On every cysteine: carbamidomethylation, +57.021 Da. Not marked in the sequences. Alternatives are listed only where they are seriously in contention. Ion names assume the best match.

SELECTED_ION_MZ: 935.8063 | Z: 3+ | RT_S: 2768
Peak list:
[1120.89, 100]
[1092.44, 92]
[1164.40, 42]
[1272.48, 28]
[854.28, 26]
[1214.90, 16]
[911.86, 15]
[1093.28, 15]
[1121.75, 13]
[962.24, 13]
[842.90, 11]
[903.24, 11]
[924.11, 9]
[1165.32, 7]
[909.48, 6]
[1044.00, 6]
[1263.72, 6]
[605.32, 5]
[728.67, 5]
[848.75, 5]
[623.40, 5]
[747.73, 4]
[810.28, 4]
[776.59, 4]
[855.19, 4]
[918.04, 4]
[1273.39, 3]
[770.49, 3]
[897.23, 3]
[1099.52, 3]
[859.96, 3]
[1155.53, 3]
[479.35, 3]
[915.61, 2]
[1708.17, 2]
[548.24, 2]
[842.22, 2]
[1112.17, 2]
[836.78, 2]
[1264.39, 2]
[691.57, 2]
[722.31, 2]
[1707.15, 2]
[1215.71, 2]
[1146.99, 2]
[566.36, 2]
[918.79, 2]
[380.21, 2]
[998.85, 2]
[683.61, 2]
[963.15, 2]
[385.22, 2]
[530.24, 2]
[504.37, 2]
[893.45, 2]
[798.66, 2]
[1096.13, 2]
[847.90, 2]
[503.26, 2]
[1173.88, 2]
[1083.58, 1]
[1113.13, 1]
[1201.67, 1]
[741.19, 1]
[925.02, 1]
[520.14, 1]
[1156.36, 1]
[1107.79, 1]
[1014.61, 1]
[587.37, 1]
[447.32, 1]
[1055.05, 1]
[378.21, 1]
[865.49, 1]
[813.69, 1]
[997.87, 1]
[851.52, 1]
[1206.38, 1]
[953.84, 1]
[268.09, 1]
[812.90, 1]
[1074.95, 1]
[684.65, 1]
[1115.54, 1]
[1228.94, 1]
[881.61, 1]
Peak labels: 691.57 y12^2+; 1707.15 y15; 854.28 y15^2+; 911.86 y16^2+; 962.24 y17^2+; 1092.44 y19^2+; 728.67 y19^3+; 1120.89 y20^2+; 747.73 y20^3+; 1164.40 y21^2+; 776.59 y21^3+; 1214.90 y22^2+; 810.28 y22^3+; 1272.48 y23^2+; 848.75 y23^3+; 479.35 b4; 623.40 b6; 1099.52 b10; 548.24 b5-18; 605.32 b6-18; 842.90 y23-17^3+ or y23-18^3+; 903.24 y24^3+ or y16-17^2+; 1708.17 y15 M+1
Match: VYDTSGPYTDPEVTINIQEGLKPLR
ID confidence: very high
Modifications: none; Elemental formula: C125H197N31O42; Theoretical neutral mass: 2804.4232 Da; Matched intensity: 72%; Backbone bonds with an ion: 9 of 24; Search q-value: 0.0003; Protein match: Phosphomethylpyrimidine synthase (thiC, P45740); Organism: Bacillus subtilis; Residues whose order the peaks leave open: V1-Y2, P7-Y8, P11-V13, T14-R25

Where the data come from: Sample organism: Bacillus subtilis subsp. subtilis str. 168. Experimental condition: strain: 168 trp+; material: cells (intracellular proteins); extract: Arg-C digest; method: LTQ Orbitrap Elite, CID. Fragmentation technique: CID. Fragment m/z values are accurate only to about 0.5.